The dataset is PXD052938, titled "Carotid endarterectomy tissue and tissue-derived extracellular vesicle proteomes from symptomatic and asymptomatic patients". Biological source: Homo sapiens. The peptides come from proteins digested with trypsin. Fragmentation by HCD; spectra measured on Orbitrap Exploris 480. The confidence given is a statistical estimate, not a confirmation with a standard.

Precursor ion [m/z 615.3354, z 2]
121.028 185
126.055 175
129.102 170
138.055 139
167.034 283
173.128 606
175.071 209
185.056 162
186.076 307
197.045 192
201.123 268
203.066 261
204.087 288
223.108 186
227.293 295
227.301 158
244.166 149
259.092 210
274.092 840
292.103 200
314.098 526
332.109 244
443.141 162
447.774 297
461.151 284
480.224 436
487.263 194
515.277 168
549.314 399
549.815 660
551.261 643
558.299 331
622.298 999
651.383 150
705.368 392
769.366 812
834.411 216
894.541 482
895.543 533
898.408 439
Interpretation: no confident match
Observed mass: 1228.656 Da